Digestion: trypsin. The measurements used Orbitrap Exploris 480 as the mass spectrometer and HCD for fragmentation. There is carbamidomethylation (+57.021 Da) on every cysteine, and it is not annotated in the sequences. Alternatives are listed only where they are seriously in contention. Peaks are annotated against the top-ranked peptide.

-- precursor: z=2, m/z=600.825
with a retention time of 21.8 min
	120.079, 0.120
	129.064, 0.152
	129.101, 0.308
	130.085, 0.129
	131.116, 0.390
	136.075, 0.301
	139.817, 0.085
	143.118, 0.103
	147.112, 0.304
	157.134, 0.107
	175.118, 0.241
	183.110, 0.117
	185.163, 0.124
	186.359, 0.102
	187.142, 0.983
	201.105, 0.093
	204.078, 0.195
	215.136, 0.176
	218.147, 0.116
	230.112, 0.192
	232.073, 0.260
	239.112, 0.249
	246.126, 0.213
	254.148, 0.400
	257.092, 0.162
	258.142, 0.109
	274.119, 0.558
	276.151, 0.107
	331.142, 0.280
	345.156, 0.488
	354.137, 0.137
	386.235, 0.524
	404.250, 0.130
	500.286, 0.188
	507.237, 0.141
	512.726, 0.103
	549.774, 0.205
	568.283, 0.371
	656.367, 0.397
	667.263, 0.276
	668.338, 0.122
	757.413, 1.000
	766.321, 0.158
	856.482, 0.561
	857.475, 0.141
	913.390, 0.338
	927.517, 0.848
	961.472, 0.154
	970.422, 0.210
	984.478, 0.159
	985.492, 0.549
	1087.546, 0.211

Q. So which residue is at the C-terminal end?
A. K = lysine.

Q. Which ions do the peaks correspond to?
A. y1+ +K = 147.112 | y2+ +A = 218.147 | y4+ +PA = 386.235 | y7+ +GVN = 656.367 | y8+ +T = 757.413 | y9+ +V = 856.482 | y10+ +A = 927.517 | y11+ +C = 1087.546 | b2+ +IC = 274.119 | b3+ +A = 345.156 | y1-H2O+ = 129.101 | y1-NH3+ = 130.085 | a2+ = 246.126 | int VTG = 258.142 | int CAV = 331.142

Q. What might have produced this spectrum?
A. ICAVTGVNPAAK
Probability correct: 0.99

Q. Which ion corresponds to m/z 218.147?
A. The ion at m/z 218.147 is y2+, corresponding to the last 2 residues (AK), charge 1+.